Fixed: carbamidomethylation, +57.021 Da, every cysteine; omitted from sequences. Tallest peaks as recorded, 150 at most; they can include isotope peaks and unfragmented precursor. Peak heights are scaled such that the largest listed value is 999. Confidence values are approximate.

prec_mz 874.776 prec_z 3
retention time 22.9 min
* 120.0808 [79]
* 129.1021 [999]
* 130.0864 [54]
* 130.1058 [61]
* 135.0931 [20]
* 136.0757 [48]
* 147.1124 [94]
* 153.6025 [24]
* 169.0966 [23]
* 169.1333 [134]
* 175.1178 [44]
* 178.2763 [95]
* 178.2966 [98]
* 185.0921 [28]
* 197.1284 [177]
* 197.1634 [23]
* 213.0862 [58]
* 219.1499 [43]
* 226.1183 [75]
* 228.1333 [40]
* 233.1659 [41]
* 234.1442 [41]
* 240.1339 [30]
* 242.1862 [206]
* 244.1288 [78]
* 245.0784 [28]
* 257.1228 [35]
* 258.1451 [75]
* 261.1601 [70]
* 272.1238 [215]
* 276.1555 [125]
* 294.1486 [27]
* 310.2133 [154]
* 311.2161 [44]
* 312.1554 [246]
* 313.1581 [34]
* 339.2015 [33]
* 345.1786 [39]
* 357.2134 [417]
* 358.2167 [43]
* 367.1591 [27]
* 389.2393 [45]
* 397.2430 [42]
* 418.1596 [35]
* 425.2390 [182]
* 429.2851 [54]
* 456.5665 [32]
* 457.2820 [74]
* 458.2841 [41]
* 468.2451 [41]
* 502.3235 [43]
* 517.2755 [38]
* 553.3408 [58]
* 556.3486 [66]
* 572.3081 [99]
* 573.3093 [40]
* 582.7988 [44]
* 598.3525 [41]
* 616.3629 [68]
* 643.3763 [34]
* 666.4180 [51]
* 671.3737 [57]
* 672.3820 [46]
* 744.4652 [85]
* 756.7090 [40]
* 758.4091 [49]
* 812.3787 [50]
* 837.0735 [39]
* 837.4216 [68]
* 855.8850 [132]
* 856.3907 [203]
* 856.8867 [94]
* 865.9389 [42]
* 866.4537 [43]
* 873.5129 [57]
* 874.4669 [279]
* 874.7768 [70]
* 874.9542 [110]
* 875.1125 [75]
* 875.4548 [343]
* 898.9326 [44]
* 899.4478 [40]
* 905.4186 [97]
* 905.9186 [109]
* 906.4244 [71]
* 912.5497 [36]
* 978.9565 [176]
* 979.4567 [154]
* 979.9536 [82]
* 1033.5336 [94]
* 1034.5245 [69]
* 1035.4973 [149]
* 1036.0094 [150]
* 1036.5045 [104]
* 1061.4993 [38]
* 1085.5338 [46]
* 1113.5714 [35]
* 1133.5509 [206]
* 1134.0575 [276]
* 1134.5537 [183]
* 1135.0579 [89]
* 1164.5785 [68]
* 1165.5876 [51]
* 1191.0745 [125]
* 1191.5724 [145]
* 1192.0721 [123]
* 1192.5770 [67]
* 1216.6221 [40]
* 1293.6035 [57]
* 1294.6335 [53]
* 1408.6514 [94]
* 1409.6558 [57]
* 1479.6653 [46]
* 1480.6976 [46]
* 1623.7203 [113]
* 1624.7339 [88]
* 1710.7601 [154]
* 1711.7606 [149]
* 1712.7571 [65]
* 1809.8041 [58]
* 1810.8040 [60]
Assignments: 147.1124 (y1 +K), 276.1555 (y2 +E), 389.2393 (y3 +L), 502.3235 (y4 +L), 616.3629 (y5 +N), 744.4652 (y6 +K), 1033.5336 (y8 +CE), 517.2755 (y8++), 1164.5785 (y9 +M), 582.7988 (y9++), 1293.6035 (y10 +E), 1408.6514 (y11 +D), 1479.6653 (y12 +A), 1623.7203 (y14 +GS), 812.3787 (y14++), 1710.7601 (y15 +S), 855.8850 (y15++), 1809.8041 (y16 +V), 905.4186 (y16++), 978.9565 (y17++ +F), 1035.4973 (y18++ +L), 1133.5509 (y20++ +PV), 1191.0745 (y21++ +D), 242.1862 (b2 +IK), 357.2134 (b3 +D), 553.3408 (b5 +PV), 666.4180 (b6 +L), 912.5497 (b8 +FV), 129.1021 (y1-H2O), 130.0864 (y1-NH3), 258.1451 (y2-H2O), 598.3525 (y5-H2O), 339.2015 (b3-H2O), 874.7768 (parent+++), 169.1333 (int PV-CO), 185.0921 (int DP-CO), 197.1284 (int PV), 213.0862 (int DP), 228.1333 (int NL), 233.1659 (int LF-CO), 244.1288 (int KD), 245.0784 (int DE), 261.1601 (int LF), 310.2133 (int PVL), 312.1554 (int DPV), 425.2390 (int DPVL), 457.2820 (int PVLF), 556.3486 (int PVLFV), 643.3763 (int PVLFVS), 120.0808 (immonium F), 130.1058 (y1-H2O M+1), 311.2161 (int PVL M+1), 313.1581 (int DPV M+1), 358.2167 (b3 M+1), 458.2841 (int PVLF M+1), 856.3907 (y15++ M+1), 856.8867 (y15++ M+2), 875.1125 (parent+++ M+1), 905.9186 (y16++ M+1), 906.4244 (y16++ M+2), 979.4567 (y17++ M+1), 979.9536 (y17++ M+2), 1134.0575 (y20++ M+1), 1134.5537 (y20++ M+2), 1135.0579 (y20++ M+3), 1165.5876 (y9 M+1), 1191.5724 (y21++ M+1), 1192.0721 (y21++ M+2), 1192.5770 (y21++ M+3), 1409.6558 (y11 M+1), 1624.7339 (y14 M+1), 1711.7606 (y15 M+1), 1712.7571 (y15 M+2), 1810.8040 (y16 M+1)
Top candidate: IKDPVLFVSGSADEMCEKNLLEK (prob. 99%)
Modified residues: only the fixed ones
Formula: C114H188N28O38S2
Theoretical neutral mass: 2621.3081 Da
Share of listed intensity explained: 72%
Cleavages seen: 18 of 22
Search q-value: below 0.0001
Protein match: Testis-expressed protein 30 (Tex30, Q3TUU5)
Residues: 151-173
Order not shown by the fragments: I1-K2, P4-V5, G10-S11, C16-E17

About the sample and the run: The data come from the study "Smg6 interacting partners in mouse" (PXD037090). The sample under study is from Mus musculus. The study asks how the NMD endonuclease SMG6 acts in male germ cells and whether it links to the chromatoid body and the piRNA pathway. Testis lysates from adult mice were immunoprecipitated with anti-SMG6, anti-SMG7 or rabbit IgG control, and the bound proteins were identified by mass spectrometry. The sample: material: chromatoid body from testis; genotype: control (Smg6 floxed, Ngn3-Cre negative); extract: DDX4 immunoprecipitation (chromatoid body isolation). The peptides result from digestion with trypsin. Instrument: LTQ Orbitrap Elite, HCD.